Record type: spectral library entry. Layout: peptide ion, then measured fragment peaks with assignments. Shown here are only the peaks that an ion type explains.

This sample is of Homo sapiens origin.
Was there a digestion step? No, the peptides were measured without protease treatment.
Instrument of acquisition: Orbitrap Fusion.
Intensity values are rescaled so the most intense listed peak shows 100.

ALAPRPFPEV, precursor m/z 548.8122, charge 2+
1096.619=100 prec
841.456=65 y7
912.493=54 y8
753.440=28 b7
979.535=27 b9
185.128=24 b2
86.096=24 imm. L/I
157.134=24 a2
725.445=15 a7
344.182=13 y3
256.166=8 b3
724.376=7 internal-PRPFPE
118.086=7 y1
227.103=6 internal-PE
951.539=6 a9
120.081=4 imm. F
254.161=3 internal-PR
498.282=3 internal-PRPF
199.108=3 internal-PE-CO
509.319=2 b5
425.751=2 b8++
229.118=2 y2-H2O
588.303=2 y5
84.044=2 imm. E-H2O
Conf.: firm, 99%

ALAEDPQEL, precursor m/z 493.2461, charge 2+
854.388=100 b8
86.096=80 imm. L/I
725.346=66 b7
132.102=52 y1
157.133=50 a2
185.128=41 b2
243.134=39 y2-H2O
500.235=39 b5
226.119=29 internal-PQ
486.256=28 y4
84.044=27 imm. E-H2O
355.161=21 internal-PQE
801.360=20 y7
102.055=18 imm. E
316.114=17 internal-AED
601.283=16 y5
385.208=15 b4
256.166=12 b3
261.145=11 y2
201.087=10 internal-AE
470.188=10 internal-EDPQ
837.360=8 b8-NH3
101.071=8 imm. Q
341.146=6 internal-DPQ
783.349=6 y7-H2O
469.229=6 y4-NH3
371.192=4 y3-H2O
468.244=4 y4-H2O
258.109=4 internal-QE
482.224=4 b5-H2O
357.213=4 a4
213.087=3 internal-DP
173.092=3 internal-AE-CO
198.124=3 internal-PQ-CO
484.243=3 prec-H2O++
429.198=2 internal-LAED
836.375=2 b8-H2O
185.092=2 internal-DP-CO
Conf.: firm, 99%

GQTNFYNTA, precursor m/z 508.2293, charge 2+
186.088=100 b2
136.076=98 imm. Y
216.099=86 internal-TN
120.081=86 imm. F
191.103=85 y2
548.248=76 b5
287.136=74 b3
926.400=72 b8
812.360=68 y7-H2O
711.312=63 b6
908.393=61 b8-H2O
169.061=61 b2-NH3
825.353=47 b7
450.200=42 y4-H2O
468.210=40 y4
84.044=38 imm. Q-NH3
909.380=37 b8-NH3
363.167=37 internal-TNF
305.146=36 y3
808.330=36 b7-NH3
173.092=32 y2-H2O
694.286=30 b6-NH3
87.055=29 imm. N
90.055=28 y1
278.114=25 internal-YN
288.120=23 y3-NH3
693.301=21 b6-H2O
188.104=19 internal-TN-CO
526.231=18 internal-TNFY
615.279=18 y5
401.179=18 b4
807.343=17 b7-H2O
830.370=16 y7
530.236=16 b5-H2O
531.222=16 b5-NH3
198.088=15 internal-TN-H2O
Conf.: firm, 99%